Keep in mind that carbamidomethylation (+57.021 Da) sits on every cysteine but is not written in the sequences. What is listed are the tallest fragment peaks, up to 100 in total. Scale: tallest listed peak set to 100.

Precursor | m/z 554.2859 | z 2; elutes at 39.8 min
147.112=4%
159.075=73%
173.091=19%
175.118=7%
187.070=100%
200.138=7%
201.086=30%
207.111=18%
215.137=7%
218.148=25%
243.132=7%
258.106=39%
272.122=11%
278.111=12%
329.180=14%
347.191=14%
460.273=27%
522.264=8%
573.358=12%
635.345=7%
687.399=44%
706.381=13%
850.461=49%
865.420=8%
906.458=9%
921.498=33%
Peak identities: [(147.112, "y(1) +K"), (218.148, "y(2) +A"), (347.191, "y(3) +E"), (460.273, "y(4) +I"), (573.358, "y(5) +I"), (687.399, "y(6) +N"), (850.461, "y(7) +Y"), (921.498, "y(8) +A"), (187.070, "b(2) +DA"), (258.106, "b(3) +A"), (200.138, "y(2)-H2O"), (329.180, "y(3)-H2O"), (159.075, "a(2)"), (173.091, "internal EA-CO"), (201.086, "internal EA"), (215.137, "internal IE-CO"), (243.132, "internal IE"), (278.111, "internal YN")]
Peptide candidates:
  DAAYNIIEAK 99%
Modifications: none; Elemental formula: C49H78N12O17; Theoretical neutral mass: 1106.5608 Da; Cleavages seen: 8 of 9; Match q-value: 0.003; Precursor neutral mass: 1106.557 Da; Order taken from the database: D1-A2

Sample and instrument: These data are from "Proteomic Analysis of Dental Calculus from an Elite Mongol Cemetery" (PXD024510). Dental calculus demineralised and proteins extracted by SP3 modified for calculus, trypsin digestion; nanoLC on C18 HSS T3 column, Q Exactive or Q Exactive HF, data-dependent top-12 HCD. Conditions of this sample: organism: Homo sapiens; material: dental calculus (archaeological); extract: SP3 protein extraction, trypsin digest. Enzymatic digestion was performed using trypsin.